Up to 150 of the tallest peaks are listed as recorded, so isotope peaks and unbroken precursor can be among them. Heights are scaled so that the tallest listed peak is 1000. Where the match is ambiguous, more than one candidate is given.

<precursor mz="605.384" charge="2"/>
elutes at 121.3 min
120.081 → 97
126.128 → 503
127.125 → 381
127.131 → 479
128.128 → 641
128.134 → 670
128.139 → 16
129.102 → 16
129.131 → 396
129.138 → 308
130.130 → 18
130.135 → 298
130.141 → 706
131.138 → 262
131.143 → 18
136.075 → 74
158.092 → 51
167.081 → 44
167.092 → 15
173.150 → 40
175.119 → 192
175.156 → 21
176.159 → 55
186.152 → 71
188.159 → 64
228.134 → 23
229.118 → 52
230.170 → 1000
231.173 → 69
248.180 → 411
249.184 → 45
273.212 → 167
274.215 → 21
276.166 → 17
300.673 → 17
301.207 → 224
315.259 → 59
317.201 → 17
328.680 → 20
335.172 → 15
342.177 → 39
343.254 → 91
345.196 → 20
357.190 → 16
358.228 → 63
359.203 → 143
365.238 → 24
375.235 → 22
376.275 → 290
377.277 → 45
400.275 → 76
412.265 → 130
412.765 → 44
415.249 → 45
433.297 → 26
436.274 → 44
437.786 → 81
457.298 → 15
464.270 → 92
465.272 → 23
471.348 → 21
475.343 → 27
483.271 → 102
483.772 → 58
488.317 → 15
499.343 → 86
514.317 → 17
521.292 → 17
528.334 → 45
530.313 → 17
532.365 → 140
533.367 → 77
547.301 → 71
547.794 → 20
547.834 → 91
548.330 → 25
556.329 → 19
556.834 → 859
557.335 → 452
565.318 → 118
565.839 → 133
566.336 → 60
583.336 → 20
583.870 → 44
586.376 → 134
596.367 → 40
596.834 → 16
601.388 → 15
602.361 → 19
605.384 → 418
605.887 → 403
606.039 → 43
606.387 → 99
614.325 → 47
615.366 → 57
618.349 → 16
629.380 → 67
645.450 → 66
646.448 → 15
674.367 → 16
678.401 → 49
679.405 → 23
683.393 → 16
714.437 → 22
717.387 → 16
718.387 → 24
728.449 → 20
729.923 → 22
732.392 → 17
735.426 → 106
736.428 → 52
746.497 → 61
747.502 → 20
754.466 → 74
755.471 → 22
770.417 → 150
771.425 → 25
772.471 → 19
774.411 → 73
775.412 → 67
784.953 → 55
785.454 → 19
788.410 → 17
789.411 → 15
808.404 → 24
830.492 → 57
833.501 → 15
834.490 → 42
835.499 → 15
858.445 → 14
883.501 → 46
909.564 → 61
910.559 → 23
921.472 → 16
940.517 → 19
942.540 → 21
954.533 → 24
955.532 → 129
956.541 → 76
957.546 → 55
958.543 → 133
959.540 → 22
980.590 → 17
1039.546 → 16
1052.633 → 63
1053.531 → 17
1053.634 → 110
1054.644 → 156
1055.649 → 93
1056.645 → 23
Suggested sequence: (+229.16)-AYTLGVK(+229.16) (99%)
Mods: a TMT 6/10/11-plex tag on the N-terminus and a TMT 6/10/11-plex tag on K7
Chemical formula: C51[13C]8H98N10[15N]2O14
Calculated monoisotopic mass: 1208.7535 Da
Share of listed intensity explained: 57%
Precursor neutral mass: 1208.753 Da
Residues whose order the peaks leave open: none
Peak labels:
126.13: reporter
127.13: reporter
127.13: reporter
128.13: reporter
128.13: reporter
128.14: reporter
129.13: reporter
129.14: reporter
130.13: reporter
130.14: reporter
130.14: reporter
131.14: reporter
131.14: reporter
136.08: Y immonium
230.17: tag ion
231.17: tag ion 13C
273.21: a1
274.22: a1 13C
301.21: b1
365.24: y5-17^2
376.28: y1
377.28: y1 13C
436.27: a2
464.27: b2
465.27: b2 13C
475.34: y2
532.37: y3
533.37: y3 13C
547.30: b3-18
565.32: b3
605.38: prec^2
605.89: prec^2 13C
606.39: prec^2 13C2
645.45: y4
646.45: y4 13C
678.40: b4
679.41: b4 13C
735.43: b5
736.43: b5 13C
746.50: y5
747.50: y5 13C
834.49: b6
835.50: b6 13C
909.56: y6

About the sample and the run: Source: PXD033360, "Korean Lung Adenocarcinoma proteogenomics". Source species: Homo sapiens. Conditions of this sample: material: lung tissue; clinical group: never-smoker lung adenocarcinoma without EGFR or ALK alteration; extract: tryptic peptides, high-pH reversed-phase fraction, global proteome; fraction: 10. Peptides were generated by digestion with trypsin. Acquired on Q Exactive with HCD.